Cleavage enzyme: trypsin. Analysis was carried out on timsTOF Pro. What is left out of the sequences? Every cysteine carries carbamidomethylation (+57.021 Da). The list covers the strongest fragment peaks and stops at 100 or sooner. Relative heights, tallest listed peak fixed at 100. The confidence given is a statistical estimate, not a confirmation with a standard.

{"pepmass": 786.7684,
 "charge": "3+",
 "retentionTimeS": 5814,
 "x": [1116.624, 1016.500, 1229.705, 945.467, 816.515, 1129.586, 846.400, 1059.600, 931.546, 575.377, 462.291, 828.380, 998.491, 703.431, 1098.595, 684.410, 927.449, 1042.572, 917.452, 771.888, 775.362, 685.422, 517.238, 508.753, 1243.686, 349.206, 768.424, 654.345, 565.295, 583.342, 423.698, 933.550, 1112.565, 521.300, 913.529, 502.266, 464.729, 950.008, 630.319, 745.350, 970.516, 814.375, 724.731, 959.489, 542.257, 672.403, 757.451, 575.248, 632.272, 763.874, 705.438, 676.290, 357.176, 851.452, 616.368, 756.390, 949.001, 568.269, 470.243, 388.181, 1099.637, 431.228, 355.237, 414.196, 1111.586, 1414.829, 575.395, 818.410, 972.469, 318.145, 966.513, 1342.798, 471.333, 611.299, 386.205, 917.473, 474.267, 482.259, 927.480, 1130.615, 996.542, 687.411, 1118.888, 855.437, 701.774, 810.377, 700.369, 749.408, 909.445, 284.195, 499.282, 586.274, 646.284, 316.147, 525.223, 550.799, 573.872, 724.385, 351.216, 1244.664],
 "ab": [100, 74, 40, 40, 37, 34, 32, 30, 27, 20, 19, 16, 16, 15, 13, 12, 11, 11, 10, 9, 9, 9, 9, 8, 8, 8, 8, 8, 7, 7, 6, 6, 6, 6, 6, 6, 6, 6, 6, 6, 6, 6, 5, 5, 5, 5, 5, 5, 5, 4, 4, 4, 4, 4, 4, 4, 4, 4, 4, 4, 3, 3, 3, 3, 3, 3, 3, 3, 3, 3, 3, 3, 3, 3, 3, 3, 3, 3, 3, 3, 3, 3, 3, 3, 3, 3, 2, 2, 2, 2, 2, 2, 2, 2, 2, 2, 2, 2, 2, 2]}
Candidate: LGPYAQDTVALLGQDLQLLTTK - secure
Chemical formula: C106H176N26O34 | Theoretical neutral mass: 2357.2842 Da | Backbone bonds with an ion: 16 of 21 | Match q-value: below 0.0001 | Observed mass: 2357.283 Da
Peak assignments:
1116.62 y10+
1016.50 b10+
1229.71 y11+
945.47 b9+
816.52 y7+
1129.59 b11+
846.40 b8+
1059.60 y9+
931.55 y8+
575.38 y5+
462.29 y4+
828.38 b8-H2O+
998.49 b10-H2O+
703.43 y6+
927.45 b9-H2O+
1042.57 y9-NH3+
685.42 y6-H2O+
349.21 y3+
1112.57 b11-NH3+
521.30 y9-H2O++
913.53 y8-H2O+
502.27 b5+
630.32 b6+
745.35 b7+
575.25 internal PYAQD
676.29 internal PYAQDT
357.18 internal QDL
431.23 b4+
414.20 internal LGQD
1111.59 b11-H2O+
318.15 internal GPY
1342.80 y12+
917.47 a9+
474.27 a5+
284.20 internal VAL
316.15 internal DTV